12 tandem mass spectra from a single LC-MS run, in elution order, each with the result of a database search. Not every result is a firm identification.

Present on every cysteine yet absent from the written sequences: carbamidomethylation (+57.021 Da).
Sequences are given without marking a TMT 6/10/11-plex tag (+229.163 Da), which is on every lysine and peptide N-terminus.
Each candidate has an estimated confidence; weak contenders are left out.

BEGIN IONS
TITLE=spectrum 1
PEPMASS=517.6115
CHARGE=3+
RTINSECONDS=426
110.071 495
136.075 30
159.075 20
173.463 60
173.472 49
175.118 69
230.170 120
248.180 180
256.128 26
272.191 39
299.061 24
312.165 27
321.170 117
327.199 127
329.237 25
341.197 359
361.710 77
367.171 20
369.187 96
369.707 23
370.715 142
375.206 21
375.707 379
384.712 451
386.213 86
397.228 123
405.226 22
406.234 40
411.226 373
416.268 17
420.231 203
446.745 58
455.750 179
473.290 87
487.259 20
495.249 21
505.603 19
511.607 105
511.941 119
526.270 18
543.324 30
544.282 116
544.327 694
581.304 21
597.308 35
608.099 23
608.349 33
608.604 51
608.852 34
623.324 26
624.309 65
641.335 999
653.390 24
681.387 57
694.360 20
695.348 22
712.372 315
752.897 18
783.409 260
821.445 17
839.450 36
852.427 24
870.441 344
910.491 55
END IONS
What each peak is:
immonium H 110.071
int SA 159.075
y1 175.118
cleaved tag 230.170
int PGT 256.128
y6-H2O 2+ 312.165
y6 2+ 321.170
b1 329.237
b5 2+ 341.197
int AHSA 367.171
y3-NH3 369.187
b6-H2O 2+ 375.707
b6 2+ 384.712
y3 386.213
b7-H2O 2+ 411.226
b2 416.268
b7 2+ 420.231
b8-H2O 2+ 446.745
b8 2+ 455.750
b3 473.290
y4 487.259
y10-H2O 2+ 495.249
precursor-H2O 3+ 511.607
precursor-H2O 3+ 13C 511.941
y5-H2O 526.270
y5 544.282
b4 544.327
y6-H2O 623.324
y6-NH3 624.309
y6 641.335
a5 653.390
b5 681.387
y7-H2O 694.360
y7-NH3 695.348
y7 712.372
y8 783.409
b7-H2O 821.445
b7 839.450
y9-H2O 852.427
y9 870.441
b8 910.491
Peptide: VSGAHSAAPGTPNR
Conf.: almost certain, 99%

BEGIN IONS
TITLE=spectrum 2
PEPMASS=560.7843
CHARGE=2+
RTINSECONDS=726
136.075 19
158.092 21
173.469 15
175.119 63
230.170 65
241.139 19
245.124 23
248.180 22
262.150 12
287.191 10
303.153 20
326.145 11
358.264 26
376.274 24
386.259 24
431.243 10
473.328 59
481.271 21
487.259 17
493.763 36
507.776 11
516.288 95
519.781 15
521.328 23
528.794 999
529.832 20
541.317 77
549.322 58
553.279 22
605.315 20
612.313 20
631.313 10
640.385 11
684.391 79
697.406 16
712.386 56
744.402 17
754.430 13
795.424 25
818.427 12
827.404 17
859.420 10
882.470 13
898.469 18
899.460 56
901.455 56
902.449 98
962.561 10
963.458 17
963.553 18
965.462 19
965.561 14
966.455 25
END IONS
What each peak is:
immonium Y 136.075
y1-NH3 158.092
y1 175.119
cleaved tag 230.170
y2-NH3 245.124
y2 262.150
b1 287.191
a2 358.264
b2 386.259
a3 521.328
b3 549.322
a4 684.391
b4 712.386
b5-CH4SO 795.424
b5 859.420
Peptide: GVYYM(ox)SR
Conf.: highly likely, 90%

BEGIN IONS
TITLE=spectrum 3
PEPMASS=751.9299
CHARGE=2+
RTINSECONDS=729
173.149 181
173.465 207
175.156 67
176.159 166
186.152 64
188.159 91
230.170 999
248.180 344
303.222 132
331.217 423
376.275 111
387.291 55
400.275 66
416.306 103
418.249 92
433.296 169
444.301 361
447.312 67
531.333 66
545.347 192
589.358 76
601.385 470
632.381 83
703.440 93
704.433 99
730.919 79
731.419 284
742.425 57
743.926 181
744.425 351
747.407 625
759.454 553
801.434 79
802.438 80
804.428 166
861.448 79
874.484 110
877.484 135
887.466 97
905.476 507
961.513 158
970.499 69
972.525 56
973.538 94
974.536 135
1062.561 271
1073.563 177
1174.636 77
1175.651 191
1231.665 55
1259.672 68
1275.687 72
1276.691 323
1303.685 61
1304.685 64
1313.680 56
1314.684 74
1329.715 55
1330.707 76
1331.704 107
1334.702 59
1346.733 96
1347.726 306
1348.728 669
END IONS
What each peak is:
cleaved tag 230.170
a1 303.222
b1 331.217
y1 376.275
b2 418.249
y2 447.312
b3 531.333
y5-NH3 801.434
y5-NH3 13C 802.438
y7 972.525
Peptide: TSIGPDQQAK
Conf.: highly likely, 90%

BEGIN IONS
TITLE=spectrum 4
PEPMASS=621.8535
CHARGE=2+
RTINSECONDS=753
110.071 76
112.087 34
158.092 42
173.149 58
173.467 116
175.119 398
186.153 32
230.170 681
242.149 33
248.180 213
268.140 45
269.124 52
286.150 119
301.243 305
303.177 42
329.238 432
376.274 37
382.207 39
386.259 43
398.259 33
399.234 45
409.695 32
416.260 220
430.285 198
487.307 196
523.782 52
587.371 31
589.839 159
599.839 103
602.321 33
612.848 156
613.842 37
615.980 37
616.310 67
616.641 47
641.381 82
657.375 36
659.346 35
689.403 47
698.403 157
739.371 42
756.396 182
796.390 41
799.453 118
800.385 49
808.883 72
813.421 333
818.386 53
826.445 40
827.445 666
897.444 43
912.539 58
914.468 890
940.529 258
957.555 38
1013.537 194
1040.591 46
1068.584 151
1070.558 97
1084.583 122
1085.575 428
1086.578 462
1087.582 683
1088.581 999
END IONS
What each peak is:
immonium R-NH3 112.087
y1-NH3 158.092
y1 175.119
cleaved tag 230.170
int LQ 242.149
int GPGG 269.124
y2-NH3 286.150
a1 301.243
y2 303.177
b1 329.238
y3-NH3 399.234
y3 416.260
b2 430.285
b3 487.307
y5 602.321
precursor-H2O 2+ 612.848
b5 641.381
y6 659.346
b6 698.403
y7-NH3 739.371
y7 756.396
y8-NH3 796.390
a7 799.453
y8 813.421
b7 827.445
y9-NH3 897.444
a8 912.539
y9 914.468
b8 940.529
a9 1040.591
b9 1068.584
Peptide: VTGPGGELQR
Conf.: almost certain, 99%

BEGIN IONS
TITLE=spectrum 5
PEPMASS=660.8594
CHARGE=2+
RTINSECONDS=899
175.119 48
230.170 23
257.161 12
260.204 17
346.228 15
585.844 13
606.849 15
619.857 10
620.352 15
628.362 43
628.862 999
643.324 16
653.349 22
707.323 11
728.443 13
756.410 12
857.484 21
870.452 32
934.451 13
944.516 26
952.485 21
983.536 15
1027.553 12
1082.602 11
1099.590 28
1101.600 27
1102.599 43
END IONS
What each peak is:
y1 175.119
cleaved tag 230.170
y2-NH3 257.161
precursor-CH4SO 2+ 628.862
b4-CH4SO 643.324
b4 707.323
y6 728.443
b5-CH4SO 756.410
y7 857.484
b6-CH4SO 870.452
b6 934.451
y8 944.516
b7-CH4SO 983.536
b8-CH4SO 1082.602
Peptide: M(ox)SENLNIVR
Conf.: highly likely, 90%

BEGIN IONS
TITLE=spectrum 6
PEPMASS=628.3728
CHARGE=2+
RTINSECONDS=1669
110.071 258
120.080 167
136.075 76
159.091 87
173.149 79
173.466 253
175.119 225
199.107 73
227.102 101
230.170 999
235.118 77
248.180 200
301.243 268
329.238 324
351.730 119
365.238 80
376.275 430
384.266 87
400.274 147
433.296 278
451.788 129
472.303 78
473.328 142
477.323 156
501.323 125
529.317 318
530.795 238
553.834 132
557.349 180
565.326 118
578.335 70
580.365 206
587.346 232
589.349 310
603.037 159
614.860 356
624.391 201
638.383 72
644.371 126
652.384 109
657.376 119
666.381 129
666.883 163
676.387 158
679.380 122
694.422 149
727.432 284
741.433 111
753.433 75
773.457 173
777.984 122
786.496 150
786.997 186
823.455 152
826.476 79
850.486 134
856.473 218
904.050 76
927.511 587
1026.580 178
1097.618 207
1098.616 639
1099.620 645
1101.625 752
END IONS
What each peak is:
immonium H 110.071
cleaved tag 230.170
y1 376.275
y2 433.296
b3 557.349
b5 823.455
Peptide: IVDEHGK
Conf.: about even, 55%
Could also be: VIDEHGK [less likely, 20%]
These differ by one swap of neighbours.

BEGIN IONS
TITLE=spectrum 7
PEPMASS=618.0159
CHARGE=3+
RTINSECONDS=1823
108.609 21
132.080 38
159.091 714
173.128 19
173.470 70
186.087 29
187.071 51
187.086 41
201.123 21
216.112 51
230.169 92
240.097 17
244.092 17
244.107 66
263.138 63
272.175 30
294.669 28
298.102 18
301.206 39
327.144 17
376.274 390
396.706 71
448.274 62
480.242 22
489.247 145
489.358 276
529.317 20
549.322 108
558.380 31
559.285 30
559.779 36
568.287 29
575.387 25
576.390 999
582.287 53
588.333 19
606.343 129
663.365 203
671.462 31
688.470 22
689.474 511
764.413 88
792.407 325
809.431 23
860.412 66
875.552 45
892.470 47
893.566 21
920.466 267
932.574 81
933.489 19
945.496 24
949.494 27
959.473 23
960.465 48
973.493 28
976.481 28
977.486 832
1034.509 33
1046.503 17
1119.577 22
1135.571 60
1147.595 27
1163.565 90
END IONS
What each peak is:
immonium W 159.091
int LS-CO 173.128
int QG 186.087
int GE 187.071
int LS 201.123
int GW-CO 216.112
cleaved tag 230.169
int GGE 244.092
int GW 244.107
b1 301.206
y1 376.274
b2 448.274
y2 489.358
b3 549.322
y3-H2O 558.380
y3 576.390
b4-H2O 588.333
b4 606.343
b5 663.365
y4-H2O 671.462
y4 689.474
a6 764.413
b6 792.407
y5 875.552
a7 892.470
b7 920.466
y6 932.574
a8 949.494
b8-H2O 959.473
b8-NH3 960.465
b8 977.486
a9 1135.571
b9 1163.565
Peptide: AFTGGEQGWLSLK
Conf.: almost certain, 99%

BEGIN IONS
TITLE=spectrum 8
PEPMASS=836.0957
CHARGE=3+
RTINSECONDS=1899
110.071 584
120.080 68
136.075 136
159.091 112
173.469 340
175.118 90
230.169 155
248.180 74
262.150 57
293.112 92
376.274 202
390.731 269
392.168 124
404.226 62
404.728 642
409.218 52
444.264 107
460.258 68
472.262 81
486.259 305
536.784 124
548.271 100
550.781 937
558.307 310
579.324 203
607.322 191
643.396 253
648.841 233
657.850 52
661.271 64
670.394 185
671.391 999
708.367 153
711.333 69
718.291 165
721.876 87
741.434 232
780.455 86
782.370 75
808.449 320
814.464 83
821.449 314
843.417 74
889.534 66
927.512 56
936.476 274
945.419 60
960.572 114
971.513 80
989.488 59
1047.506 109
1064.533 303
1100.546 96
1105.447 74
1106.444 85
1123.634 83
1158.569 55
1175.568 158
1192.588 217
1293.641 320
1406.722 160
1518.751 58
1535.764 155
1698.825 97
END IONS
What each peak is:
immonium H 110.071
immonium F 120.080
immonium Y 136.075
y1 175.118
cleaved tag 230.169
y2 262.150
int YE 293.112
b5 2+ 404.728
y3 409.218
b2 444.264
b6 2+ 486.259
b7 2+ 550.781
b3 558.307
y5 579.324
b8 2+ 607.322
a4 643.396
b9-H2O 2+ 648.841
b9 2+ 657.850
b4 671.391
y6 708.367
b10 2+ 721.876
a5 780.455
b5 808.449
y7 821.449
b12 2+ 843.417
y8 936.476
b6 971.513
y9-NH3 1047.506
y9 1064.533
b7 1100.546
y10-NH3 1175.568
y10 1192.588
y11 1293.641
y12 1406.722
y13-NH3 1518.751
y13 1535.764
y14 1698.825
Peptide: VDNLHYELTQQDLEGLFSR
Conf.: almost certain, 99%

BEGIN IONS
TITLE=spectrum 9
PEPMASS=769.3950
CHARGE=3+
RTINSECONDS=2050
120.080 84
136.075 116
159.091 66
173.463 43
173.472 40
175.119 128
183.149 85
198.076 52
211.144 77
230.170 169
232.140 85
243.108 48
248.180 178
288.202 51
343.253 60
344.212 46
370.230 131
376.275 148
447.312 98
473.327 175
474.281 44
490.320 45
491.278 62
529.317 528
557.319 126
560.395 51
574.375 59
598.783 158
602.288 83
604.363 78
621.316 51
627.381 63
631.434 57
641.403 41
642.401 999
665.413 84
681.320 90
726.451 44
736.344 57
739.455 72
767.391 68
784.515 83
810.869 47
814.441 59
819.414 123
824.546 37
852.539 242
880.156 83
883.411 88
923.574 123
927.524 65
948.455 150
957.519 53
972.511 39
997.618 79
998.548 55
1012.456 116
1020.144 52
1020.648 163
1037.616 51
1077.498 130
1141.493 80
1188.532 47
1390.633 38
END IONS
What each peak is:
immonium F 120.080
immonium W 159.091
y1 175.119
int IP-CO 183.149
int IP 211.144
cleaved tag 230.170
int NQ 243.108
y2 288.202
b1 343.253
y3 474.281
b3 529.317
y4-CH4SO 557.319
y4 621.316
b4 642.401
y5 736.344
b5 739.455
y6-CH4SO 819.414
a6 824.546
b6 852.539
y6 883.411
b7 923.574
y7-CH4SO 948.455
y7 1012.456
b8 1037.616
y8-CH4SO 1077.498
y8 1141.493
y11-CH4SO 1390.633
Peptide: IADIPLANQEEFDM(ox)WLR
Conf.: almost certain, 99%

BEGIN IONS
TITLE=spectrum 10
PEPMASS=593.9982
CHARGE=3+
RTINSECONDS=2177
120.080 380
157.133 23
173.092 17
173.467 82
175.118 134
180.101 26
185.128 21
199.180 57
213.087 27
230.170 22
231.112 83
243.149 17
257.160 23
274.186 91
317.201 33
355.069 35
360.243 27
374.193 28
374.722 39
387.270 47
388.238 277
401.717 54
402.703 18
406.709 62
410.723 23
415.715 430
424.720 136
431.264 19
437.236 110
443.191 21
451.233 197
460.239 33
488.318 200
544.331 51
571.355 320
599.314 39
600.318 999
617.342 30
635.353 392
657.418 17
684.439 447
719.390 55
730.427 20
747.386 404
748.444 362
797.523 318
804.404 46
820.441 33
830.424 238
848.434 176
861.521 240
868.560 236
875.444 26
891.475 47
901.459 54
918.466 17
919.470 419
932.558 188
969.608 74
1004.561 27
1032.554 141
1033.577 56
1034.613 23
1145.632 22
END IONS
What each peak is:
immonium F 120.080
int AL-CO 157.133
int TA 173.092
y1 175.118
int AL 185.128
int PD 213.087
cleaved tag 230.170
y2-NH3 257.160
y2 274.186
b1 317.201
a2 360.243
y6 2+ 374.722
y3 387.270
b2 388.238
y7 2+ 431.264
y4 488.318
y5-CH4SO 571.355
b4 600.318
y5-H2O 617.342
y5 635.353
y6-CH4SO 684.439
a5 719.390
y6-H2O 730.427
b5 747.386
y6 748.444
y7-CH4SO 797.523
a6 820.441
b6-H2O 830.424
b6 848.434
y7 861.521
y8-CH4SO 868.560
a7 891.475
b7-H2O 901.459
b7 919.470
y8 932.558
y9-CH4SO 969.608
a8 1004.561
b8 1032.554
b9 1145.632
Peptide: SAPDFTALIM(ox)TLVR
Conf.: almost certain, 99%

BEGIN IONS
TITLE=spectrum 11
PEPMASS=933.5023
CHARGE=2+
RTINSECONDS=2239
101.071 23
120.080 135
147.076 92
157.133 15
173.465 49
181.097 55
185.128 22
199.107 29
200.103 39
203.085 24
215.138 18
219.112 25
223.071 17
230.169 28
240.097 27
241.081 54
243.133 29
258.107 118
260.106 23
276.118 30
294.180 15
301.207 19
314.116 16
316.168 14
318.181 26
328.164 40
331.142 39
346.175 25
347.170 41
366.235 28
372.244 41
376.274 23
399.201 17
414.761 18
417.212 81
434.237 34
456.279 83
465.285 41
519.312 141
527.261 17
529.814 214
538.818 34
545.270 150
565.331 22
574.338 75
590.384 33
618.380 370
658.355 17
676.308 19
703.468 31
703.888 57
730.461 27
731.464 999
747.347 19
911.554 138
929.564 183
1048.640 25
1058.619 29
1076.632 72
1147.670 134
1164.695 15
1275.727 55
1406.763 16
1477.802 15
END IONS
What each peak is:
immonium Q 101.071
immonium F 120.080
y1 147.076
int AL-CO 157.133
int PT-H2O 181.097
int AL 185.128
int PT 199.107
int AQ 200.103
int MA 203.085
int LE-CO 215.138
int AF 219.112
cleaved tag 230.169
int LE 243.133
y2-H2O 258.107
int QM 260.106
y2 276.118
b1 301.207
int MAL 316.168
int AFV 318.181
int PTF-H2O 328.164
int AQM 331.142
int PTF 346.175
int FAQ 347.170
b2 372.244
int PTFA 417.212
b3 519.312
int PTFAQ 545.270
a4 590.384
b4 618.380
int PTFAQM 676.308
a5 703.468
b5 731.464
b7-H2O 911.554
b7 929.564
a8 1048.640
b8-H2O 1058.619
b8 1076.632
b9 1147.670
b10 1275.727
b11 1406.763
b12 1477.802
Peptide: AAFVLPTFAQMALEQ
Conf.: almost certain, 99%

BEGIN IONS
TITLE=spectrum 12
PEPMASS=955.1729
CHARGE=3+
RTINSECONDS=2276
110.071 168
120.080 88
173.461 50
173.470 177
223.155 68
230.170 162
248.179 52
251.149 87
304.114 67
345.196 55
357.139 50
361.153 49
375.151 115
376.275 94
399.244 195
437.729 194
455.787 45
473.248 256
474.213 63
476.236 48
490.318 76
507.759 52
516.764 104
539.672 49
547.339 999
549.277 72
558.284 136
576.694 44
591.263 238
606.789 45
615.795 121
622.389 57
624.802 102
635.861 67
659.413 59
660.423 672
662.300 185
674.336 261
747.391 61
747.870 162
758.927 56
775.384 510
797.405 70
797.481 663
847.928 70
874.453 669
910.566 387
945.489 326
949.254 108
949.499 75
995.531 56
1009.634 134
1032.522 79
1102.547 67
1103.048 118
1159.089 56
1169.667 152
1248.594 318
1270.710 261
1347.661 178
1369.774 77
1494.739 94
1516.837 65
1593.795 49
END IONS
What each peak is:
immonium H 110.071
immonium F 120.080
int LH-CO 223.155
cleaved tag 230.170
int LH 251.149
int STD 304.114
b1 345.196
int VTC 361.153
int ASTD 375.151
y1 376.275
y5 2+ 399.244
y6 2+ 455.787
b2 476.236
y2 490.318
y3 547.339
b3 591.263
y9 2+ 635.861
y4 660.423
b4 662.300
a5 747.391
y11 2+ 758.927
b5 775.384
y5 797.481
b6 874.453
y6 910.566
b7 945.489
precursor-NH3 3+ 949.499
y16 2+ 995.531
y7 1009.634
b8 1032.522
b18 2+ 1102.547
b18 2+ 13C 1103.048
b19 2+ 1159.089
y8 1169.667
b10 1248.594
y9 1270.710
b11 1347.661
y10 1369.774
b12 1494.739
y11 1516.837
b13 1593.795
Peptide: DMDALVASTDVFVTCVLHIGNK
Conf.: almost certain, 99%

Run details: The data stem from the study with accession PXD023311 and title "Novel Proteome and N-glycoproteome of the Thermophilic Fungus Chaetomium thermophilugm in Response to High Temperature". The biological source of the sample is Thermochaetoides thermophila. The sample: strain: CGMCC 3.17990; material: mycelium; medium: CCM medium; time: 3 days growth; temperature: 30, 50 and 55 °C mixed in one TMT set; fraction: 18. enzyme=trypsin. Instrument used: Q Exactive Plus. Fragmentation used: HCD.